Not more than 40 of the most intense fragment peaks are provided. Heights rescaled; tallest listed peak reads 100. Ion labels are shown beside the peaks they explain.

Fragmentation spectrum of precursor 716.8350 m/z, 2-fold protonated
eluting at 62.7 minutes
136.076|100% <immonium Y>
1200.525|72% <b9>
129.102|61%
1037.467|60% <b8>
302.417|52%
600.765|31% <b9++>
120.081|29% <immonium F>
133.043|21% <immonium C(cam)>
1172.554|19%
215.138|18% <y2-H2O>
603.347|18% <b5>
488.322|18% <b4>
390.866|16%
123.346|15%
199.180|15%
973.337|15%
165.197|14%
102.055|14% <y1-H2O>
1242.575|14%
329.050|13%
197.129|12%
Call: KVFLDC[Carbamidomethyl]C[Carbamidomethyl]NYIT, probability 85%; or anything else, probability 15%
Modifications: carbamidomethylation on C6 and carbamidomethylation on C7; Elemental formula: C63H97N15O19S2; Precursor error: +1.9 ppm; Matched intensity: 61%; Bonds covered: 4 of 10; Species: Homo sapiens

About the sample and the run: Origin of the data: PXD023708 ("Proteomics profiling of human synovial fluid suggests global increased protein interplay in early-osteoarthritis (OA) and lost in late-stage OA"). Material from Homo sapiens was analysed. Sample conditions: material: synovial fluid; clinical group: knee osteoarthritis. The sample was digested using trypsin. The measurements used Q Exactive HF-X as the mass spectrometer and HCD for fragmentation.